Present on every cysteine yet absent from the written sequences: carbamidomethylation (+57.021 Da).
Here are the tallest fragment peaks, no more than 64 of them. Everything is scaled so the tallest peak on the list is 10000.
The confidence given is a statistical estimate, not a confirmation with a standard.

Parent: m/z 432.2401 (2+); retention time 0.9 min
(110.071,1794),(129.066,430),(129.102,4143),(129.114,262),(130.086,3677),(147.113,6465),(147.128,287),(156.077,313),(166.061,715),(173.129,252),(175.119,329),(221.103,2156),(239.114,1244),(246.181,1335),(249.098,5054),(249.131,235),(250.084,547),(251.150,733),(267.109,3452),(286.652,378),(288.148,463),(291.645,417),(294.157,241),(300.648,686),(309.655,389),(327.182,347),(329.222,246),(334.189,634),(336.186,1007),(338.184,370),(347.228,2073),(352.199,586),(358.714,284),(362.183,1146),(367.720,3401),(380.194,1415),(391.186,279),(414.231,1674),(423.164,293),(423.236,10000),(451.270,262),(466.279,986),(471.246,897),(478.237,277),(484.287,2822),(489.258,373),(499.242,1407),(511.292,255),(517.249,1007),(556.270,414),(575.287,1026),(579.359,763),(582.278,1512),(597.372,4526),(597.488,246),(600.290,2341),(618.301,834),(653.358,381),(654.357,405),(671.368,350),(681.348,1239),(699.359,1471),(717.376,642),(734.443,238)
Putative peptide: EHLHTVK
Confidence: confident
Close rivals: none in contention
Modified residues: none
Bonds covered: 6 of 6
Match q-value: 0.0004
Stretches of unproven order: none
Fragment ions: 110.071 imm. H | 129.102 y1-H2O | 130.086 y1-NH3 | 147.113 y1 | 239.114 a2 | 246.181 y2 | 249.098 b2-H2O | 251.150 internal HL | 267.109 b2 | 300.648 b5-H2O²⁺ | 309.655 b5²⁺ | 329.222 y3-H2O | 338.184 internal HTV | 347.228 y3 | 352.199 a3 | 358.714 y6-H2O²⁺ | 362.183 b3-H2O | 367.720 y6²⁺ | 380.194 b3 | 423.236 p-H2O²⁺ | 466.279 y4-H2O | 484.287 y4 | 489.258 a4 | 499.242 b4-H2O | 517.249 b4 | 579.359 y5-H2O | 597.372 y5 | 600.290 b5-H2O | 618.301 b5 | 699.359 b6-H2O | 717.376 b6

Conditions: The sample comes from Scophthalmus maximus. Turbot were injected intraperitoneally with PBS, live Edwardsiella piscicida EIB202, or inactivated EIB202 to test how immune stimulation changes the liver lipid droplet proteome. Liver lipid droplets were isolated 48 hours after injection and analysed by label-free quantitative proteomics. The sample: material: liver lipid droplets; time: 48 hours post-injection; treatment: PBS injection (control). Proteins were proteolysed with trypsin. Acquisition details: instrument Q Exactive HF, fragmentation HCD.